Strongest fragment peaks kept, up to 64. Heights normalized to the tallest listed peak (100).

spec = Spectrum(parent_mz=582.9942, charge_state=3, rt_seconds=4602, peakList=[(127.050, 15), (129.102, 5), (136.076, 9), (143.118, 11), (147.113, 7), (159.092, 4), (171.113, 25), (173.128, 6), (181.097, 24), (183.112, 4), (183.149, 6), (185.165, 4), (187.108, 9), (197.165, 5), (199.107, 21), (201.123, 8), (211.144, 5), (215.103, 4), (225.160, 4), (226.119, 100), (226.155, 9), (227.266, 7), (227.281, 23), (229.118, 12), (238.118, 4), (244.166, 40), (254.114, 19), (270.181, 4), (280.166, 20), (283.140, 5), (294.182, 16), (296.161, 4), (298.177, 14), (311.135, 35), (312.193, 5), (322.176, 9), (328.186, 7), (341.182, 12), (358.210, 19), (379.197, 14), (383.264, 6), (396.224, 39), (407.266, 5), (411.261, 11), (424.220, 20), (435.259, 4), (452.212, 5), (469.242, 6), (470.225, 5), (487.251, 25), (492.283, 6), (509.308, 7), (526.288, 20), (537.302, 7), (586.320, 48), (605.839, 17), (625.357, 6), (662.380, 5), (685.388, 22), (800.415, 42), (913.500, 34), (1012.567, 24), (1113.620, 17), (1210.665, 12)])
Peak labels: 147.113 y1, 244.166 y2, 358.210 y3, 487.251 y4, 586.320 y5, 685.388 y6, 800.415 y7, 913.500 y8, 1012.567 y9, 1113.620 y10, 1210.665 y11, 605.839 y11^2, 662.380 y12^2, 254.114 b3, 311.135 b4, 424.220 b5, 537.302 b6, 129.102 y1-H2O, 226.155 y2-H2O, 341.182 y3-NH3, 469.242 y4-H2O, 470.225 y4-NH3, 127.050 a2, 226.119 a3, 283.140 a4, 396.224 a5, 509.308 a6, 143.118 int GL-CO, 171.113 int GL, 173.128 int TV-CO, 181.097 int PT-H2O, 183.112 int TV-H2O, 183.149 int LP-CO, 187.108 int DV-CO, 199.107 int PT, 201.123 int TV, 211.144 int LP, 215.103 int DV, 229.118 int LD, 270.181 int VGL, 280.166 int PTV-H2O, 294.182 int LPT-H2O, 298.177 int PTV, 312.193 int LPT, 328.186 int VLD, 383.264 int VGLL, 411.261 int LPTV, 526.288 int PTVLD, 625.357 int PTVLDV
Best match: D[Dehydrated]GVGLLPTVLDVVENPK (highly likely, 85%)
PTMs: dehydration on D1 | Elemental formula: C79H131N19O25 | Explained intensity: 89% | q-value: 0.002

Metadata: Proteins were proteolysed with trypsin. How were the ions fragmented? By HCD.